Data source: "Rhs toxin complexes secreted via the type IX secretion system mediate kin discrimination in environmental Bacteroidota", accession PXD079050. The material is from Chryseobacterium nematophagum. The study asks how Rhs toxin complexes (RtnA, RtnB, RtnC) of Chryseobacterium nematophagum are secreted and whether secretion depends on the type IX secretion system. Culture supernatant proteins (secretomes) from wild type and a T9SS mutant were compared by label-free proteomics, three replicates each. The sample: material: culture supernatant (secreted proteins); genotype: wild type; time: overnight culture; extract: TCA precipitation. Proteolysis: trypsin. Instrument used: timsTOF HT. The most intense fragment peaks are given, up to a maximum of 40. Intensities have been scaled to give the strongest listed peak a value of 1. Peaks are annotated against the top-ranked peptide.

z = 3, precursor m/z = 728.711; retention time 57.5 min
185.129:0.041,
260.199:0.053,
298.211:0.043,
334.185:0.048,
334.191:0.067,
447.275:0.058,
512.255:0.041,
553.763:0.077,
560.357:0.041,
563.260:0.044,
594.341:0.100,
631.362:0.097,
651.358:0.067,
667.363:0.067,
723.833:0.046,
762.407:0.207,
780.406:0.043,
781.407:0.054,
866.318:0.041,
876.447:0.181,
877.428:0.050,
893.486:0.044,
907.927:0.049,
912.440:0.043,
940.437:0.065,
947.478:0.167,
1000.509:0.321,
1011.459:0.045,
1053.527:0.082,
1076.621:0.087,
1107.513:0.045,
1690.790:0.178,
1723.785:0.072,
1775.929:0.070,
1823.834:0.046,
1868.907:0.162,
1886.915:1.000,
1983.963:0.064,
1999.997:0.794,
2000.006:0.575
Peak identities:
260.199 y(2) +LK
631.362 y(5) +EEI
762.407 y(6) +M
876.447 y(7) +N
947.478 y(8) +A
1107.513 y(9) +C[Carbamidomethyl]
1690.790 y(14)
1886.915 y(16) +PV
1999.997 y(17) +I
1000.509 y(17)^2
185.129 b(2) +AI
298.211 b(3) +I
1868.907 y(16)-H2O
334.185 internal-PVH
594.341 internal-PVHLF
651.358 internal-PVHLFG
Ranking:
* AIIPVHLFGQ[Deamidated]C[Carbamidomethyl]ANMEEILK	0.80
* AIIPVHLFGQC[Carbamidomethyl]ANMEEILK picked at isotope +1	0.10
The 1 Da shift has two readings: isotope or deamidation.
Measured neutral mass: 2183.111 Da